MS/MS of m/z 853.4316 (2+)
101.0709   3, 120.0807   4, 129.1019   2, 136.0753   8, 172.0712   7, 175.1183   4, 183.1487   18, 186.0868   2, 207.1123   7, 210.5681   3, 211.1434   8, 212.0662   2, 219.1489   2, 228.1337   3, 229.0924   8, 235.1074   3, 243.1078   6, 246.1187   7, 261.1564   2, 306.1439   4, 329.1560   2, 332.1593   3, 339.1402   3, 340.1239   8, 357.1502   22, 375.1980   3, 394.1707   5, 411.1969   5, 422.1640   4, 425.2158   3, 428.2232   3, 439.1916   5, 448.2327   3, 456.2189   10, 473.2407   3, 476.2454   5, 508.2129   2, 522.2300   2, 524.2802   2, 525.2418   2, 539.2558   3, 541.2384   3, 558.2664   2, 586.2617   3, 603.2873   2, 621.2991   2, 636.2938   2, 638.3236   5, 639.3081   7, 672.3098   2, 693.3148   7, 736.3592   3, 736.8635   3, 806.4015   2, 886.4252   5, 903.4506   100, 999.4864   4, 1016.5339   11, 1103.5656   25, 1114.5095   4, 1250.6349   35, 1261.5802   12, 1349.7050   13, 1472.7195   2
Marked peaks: y1 +R 175.1183, y3 +C[Carbamidomethyl]I 448.2327, y5 +GM 636.2938, y6 +G 693.3148, y7 +L 806.4015, y8 +P 903.4506, y9 +I 1016.5339, y10 +S 1103.5656, y11 +F 1250.6349, y12 +V 1349.7050, b2 +NG 172.0712, b3 +G 229.0924, b4 +Q 357.1502, b5 +V 456.2189, b6 +F 603.2873, y8-NH3 886.4252, b3-NH3 212.0662, b4-H2O 339.1402, b4-NH3 340.1239, b5-NH3 439.1916, b6-NH3 586.2617, b7-H2O 672.3098, a4 329.1560, a5 428.2232, IP-CO internal 183.1487, GQ internal 186.0868, FS-CO internal 207.1123, IP internal 211.1434, QV internal 228.1337, FS internal 235.1074, GGQ internal 243.1078, imm. Q 101.0709, imm. F 120.0807
Proposed peptide: NGGQVFSIPLGGMC[Carbamidomethyl]IR
Match confidence: confident
Formula: C73H120N22O21S2
Precursor mass error: +2.7 ppm
Explained intensity: 74%
Residues whose order the peaks leave open: N1-G2, G12-M13, C14-I15

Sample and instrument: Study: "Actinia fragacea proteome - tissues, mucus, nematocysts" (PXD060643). In terms of species, the sample is from Actinia fragacea. Sample details: material: nematocysts; extract: SDT buffer protein extract, trypsin digest. For digestion, trypsin was used. Instrument = Q Exactive HF.